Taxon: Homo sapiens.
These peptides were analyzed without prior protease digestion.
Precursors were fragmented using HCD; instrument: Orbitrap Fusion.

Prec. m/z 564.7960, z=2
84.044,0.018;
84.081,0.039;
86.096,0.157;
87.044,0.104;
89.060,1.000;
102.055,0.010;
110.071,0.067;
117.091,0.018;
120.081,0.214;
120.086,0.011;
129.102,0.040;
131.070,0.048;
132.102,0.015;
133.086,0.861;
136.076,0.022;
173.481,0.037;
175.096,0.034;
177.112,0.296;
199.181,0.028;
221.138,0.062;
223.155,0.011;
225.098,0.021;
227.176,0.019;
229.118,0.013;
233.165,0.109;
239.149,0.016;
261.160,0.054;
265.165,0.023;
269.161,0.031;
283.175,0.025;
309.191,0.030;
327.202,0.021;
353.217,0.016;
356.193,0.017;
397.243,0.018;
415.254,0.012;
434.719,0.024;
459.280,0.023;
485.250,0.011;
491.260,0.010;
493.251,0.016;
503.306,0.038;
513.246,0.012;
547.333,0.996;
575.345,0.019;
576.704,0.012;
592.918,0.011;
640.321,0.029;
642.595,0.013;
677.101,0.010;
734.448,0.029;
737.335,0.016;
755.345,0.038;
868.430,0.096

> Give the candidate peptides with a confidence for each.
FLLDFHSHL
Match probability: 0.99

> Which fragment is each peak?
| m/z | ion |
|---|---|
| 120.081 | immonium F |
| 86.096 | immonium L/I |
| 233.165 | a2 |
| 868.430 | y7 |
| 110.071 | immonium H |
| 261.160 | b2 |
| 755.345 | y6 |
| 269.161 | y2 |
| 640.321 | y5 |
| 434.719 | y7 2+ |
| 356.193 | y3 |
| 737.335 | y6-H2O |
| 493.251 | y4 |
| 132.102 | y1 |
| 491.260 | y8 2+ |

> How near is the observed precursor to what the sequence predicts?
We calculate m/z 564.7955, so the error is +0.9 ppm.